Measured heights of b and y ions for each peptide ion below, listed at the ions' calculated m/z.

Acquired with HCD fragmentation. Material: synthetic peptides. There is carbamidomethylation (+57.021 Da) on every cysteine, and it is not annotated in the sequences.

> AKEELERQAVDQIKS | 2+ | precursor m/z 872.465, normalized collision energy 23
(200.139,2) (b2),(234.145,19) (y2),(329.182,1) (b3)
(347.229,5) (y3),(475.287,34) (y4),(577.812,2) (b10²⁺)
(590.314,11) (y5),(635.325,3) (b11²⁺),(643.857,3) (y11²⁺)
(689.383,3) (y6),(699.355,30) (b12²⁺),(700.351,3) (b6)
(708.378,3) (y12²⁺),(755.897,65) (b13²⁺),(760.420,2) (y7)
(772.899,4) (y13²⁺),(819.944,100) (b14²⁺),(856.452,3) (b7)
(888.479,1) (y8),(984.511,3) (b8),(1044.580,4) (y9)
(1055.548,5) (b9),(1154.616,11) (b10),(1269.643,23) (b11)
(1397.702,5) (b12),(1510.786,10) (b13)

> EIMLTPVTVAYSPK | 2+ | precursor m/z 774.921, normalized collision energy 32
(147.113,3) (y1),(243.134,55) (b2),(244.166,10) (y2)
(331.198,13) (y3),(374.174,33) (b3),(481.271,9) (y9²⁺)
(487.258,6) (b4),(494.261,9) (y4),(531.795,5) (y10²⁺)
(565.298,12) (y5),(588.306,5) (b5),(664.366,6) (y6)
(710.399,2) (y13²⁺),(765.414,14) (y7),(864.483,4) (y8)
(961.535,100) (y9),(1062.583,40) (y10),(1175.667,17) (y11)
(1306.708,12) (y12)

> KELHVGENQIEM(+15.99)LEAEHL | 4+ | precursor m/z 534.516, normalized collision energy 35
(132.102,22) (y1),(254.648,3) (b4²⁺),(258.145,2) (b2)
(269.161,53) (y2),(332.692,3) (b6²⁺),(356.187,3) (y6²⁺)
(371.229,4) (b3),(397.214,9) (b7²⁺),(398.203,14) (y3)
(429.705,3) (y7²⁺),(454.235,41) (b8²⁺),(469.241,44) (y4)
(508.288,18) (b4),(518.265,100) (b9²⁺),(550.768,3) (y9²⁺)
(574.807,22) (b10²⁺),(598.283,32) (y5),(639.328,16) (b11²⁺)
(664.378,3) (b6),(711.367,24) (y6),(712.846,5) (b12²⁺)
(793.420,6) (b7),(858.403,10) (y7),(907.463,11) (b8)
(987.445,7) (y8),(1035.522,8) (b9),(1148.606,2) (b10)

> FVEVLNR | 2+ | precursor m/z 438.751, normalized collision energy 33
(175.119,18) (y1),(247.144,13) (b2),(289.162,5) (y2)
(376.187,3) (b3),(402.246,13) (y3),(501.314,28) (y4)
(630.357,100) (y5),(729.425,16) (y6)

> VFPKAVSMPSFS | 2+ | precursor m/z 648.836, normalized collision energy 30
(106.050,4) (y1),(247.144,44) (b2),(253.118,61) (y2)
(340.150,6) (y3),(344.197,1) (b3),(430.739,1) (b8²⁺)
(437.203,100) (y4),(479.265,3) (b9²⁺),(522.781,1) (b10²⁺)
(525.768,20) (y10²⁺),(543.329,9) (b5),(568.244,7) (y5)
(596.315,18) (b11²⁺),(642.397,16) (b6),(655.276,2) (y6)
(729.429,10) (b7),(860.470,44) (b8),(953.476,2) (y9)
(1044.555,18) (b10),(1050.529,36) (y10)

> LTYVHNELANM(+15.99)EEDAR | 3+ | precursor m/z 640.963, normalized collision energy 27
(175.119,9) (y1),(215.139,48) (b2),(246.156,86) (y2)
(361.183,26) (y3),(364.690,2) (b6²⁺),(378.202,5) (b3)
(383.655,31) (y6²⁺),(429.211,30) (b7²⁺),(440.677,50) (y7²⁺)
(476.195,15) (y8²⁺),(477.271,5) (b4),(485.753,18) (b8²⁺)
(490.226,60) (y4),(521.272,9) (b9²⁺),(532.737,5) (y9²⁺)
(578.293,18) (b10²⁺),(619.268,100) (y5),(651.811,26) (b11²⁺)
(716.332,3) (b12²⁺),(722.810,33) (y12²⁺),(728.373,11) (b6)
(766.304,47) (y6),(772.344,13) (y13²⁺),(853.876,74) (y14²⁺)
(857.415,68) (b7),(880.346,62) (y7),(904.399,42) (y15²⁺)
(951.384,39) (y8),(970.499,44) (b8),(1041.536,45) (b9)
(1064.468,5) (y9),(1155.579,13) (b10),(1193.510,3) (y10)
(1302.615,1) (b11),(1307.553,5) (y11),(1444.612,1) (y12)

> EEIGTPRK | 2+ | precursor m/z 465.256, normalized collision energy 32
(259.092,34) (b2),(279.672,5) (y5²⁺),(336.214,19) (y6²⁺)
(400.267,35) (y3),(501.314,6) (y4),(558.336,100) (y5)
(671.420,55) (y6)

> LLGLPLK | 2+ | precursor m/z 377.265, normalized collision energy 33
(147.113,23) (y1),(227.175,6) (b2),(260.197,12) (y2)
(284.197,5) (b3),(357.250,100) (y3),(470.334,4) (y4)
(527.355,38) (y5),(640.439,23) (y6)